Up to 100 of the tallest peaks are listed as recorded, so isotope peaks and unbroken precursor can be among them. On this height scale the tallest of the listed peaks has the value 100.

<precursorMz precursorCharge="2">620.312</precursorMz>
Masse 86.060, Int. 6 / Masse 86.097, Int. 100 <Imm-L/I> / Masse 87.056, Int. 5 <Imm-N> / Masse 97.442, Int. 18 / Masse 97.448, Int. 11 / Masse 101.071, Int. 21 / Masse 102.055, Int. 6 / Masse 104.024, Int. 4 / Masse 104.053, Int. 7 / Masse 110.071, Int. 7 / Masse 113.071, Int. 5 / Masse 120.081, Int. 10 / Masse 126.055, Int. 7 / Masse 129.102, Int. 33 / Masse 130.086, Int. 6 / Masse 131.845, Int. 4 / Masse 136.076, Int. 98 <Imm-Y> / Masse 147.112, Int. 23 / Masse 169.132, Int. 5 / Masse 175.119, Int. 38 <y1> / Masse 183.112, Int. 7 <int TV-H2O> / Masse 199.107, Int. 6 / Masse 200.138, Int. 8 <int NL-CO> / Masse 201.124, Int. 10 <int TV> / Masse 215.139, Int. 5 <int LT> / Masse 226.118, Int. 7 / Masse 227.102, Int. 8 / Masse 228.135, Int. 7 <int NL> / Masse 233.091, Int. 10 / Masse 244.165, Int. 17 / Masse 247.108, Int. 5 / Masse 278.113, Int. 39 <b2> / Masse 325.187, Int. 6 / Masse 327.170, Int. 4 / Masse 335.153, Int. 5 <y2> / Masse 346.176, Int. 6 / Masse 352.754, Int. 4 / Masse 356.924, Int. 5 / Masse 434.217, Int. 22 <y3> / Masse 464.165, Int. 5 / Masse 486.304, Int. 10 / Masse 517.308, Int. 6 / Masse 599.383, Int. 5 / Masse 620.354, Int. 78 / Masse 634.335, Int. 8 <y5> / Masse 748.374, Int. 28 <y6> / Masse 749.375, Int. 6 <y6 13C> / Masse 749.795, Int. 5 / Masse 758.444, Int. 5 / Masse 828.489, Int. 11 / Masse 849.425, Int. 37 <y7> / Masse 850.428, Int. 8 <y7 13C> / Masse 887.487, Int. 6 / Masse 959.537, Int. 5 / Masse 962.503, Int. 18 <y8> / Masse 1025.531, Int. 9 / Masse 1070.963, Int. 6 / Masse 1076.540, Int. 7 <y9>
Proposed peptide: YNLTNTVVC[Carbamidomethyl]R
Probability: 0.99
Runners-up: none found
Elemental formula: C52H86N16O17S | Matched intensity: 53% | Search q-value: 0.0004 | Residues the ladder does not order: T6-V7

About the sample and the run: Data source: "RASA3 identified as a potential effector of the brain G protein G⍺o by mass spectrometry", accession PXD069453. This sample is of Mus musculus origin. Conditions of this sample: material: whole brain lysate immunoprecipitate; treatment: anti-Gαo IP, GDP; dose: 100 µM nucleotide; extract: gel plug in-gel tryptic digest. enzyme=trypsin. MS/MS on Q Exactive Plus, fragmentation by HCD.